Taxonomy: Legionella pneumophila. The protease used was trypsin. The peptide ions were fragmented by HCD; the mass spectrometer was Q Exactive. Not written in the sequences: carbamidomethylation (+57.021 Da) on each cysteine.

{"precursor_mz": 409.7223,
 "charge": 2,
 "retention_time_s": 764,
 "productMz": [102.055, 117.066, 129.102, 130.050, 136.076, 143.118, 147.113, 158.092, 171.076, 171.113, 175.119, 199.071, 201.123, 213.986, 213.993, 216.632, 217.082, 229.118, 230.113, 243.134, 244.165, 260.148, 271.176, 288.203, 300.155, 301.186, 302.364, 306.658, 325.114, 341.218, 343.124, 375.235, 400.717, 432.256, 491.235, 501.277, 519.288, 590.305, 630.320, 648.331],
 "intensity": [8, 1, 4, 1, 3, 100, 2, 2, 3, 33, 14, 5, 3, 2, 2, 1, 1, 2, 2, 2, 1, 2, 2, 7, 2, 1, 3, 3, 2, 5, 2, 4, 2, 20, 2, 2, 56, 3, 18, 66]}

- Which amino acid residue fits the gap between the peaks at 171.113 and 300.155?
  A residue mass of 129.043, that of glutamate (E), matches the observed gap of 129.042.

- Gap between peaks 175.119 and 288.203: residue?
  The difference is 113.084, which corresponds to leucine or isoleucine (L/I), residue mass 113.084.

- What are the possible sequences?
  GLESGSIR
Confidence in the match: 99%

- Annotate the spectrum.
  imm E (102.055), a2 (143.118), y1-NH3 (158.092), b2 (171.113), y1 (175.119), int. ES-H2O (199.071), int. SI (201.123), y4^2+ (216.632), int. ES (217.082), int. LE (243.134), y5^2+ (260.148), y2-NH3 (271.176), y2 (288.203), b3 (300.155), y3 (375.235), p-H2O^2+ (400.717), y4 (432.256), y5-H2O (501.277), y5 (519.288), y6-H2O (630.320), y6 (648.331)

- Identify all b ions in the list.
  b2 and b3.

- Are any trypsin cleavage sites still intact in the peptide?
  There are none.

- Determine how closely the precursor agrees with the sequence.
  The theoretical value, m/z 409.7220, yields a relative error of +0.8 ppm.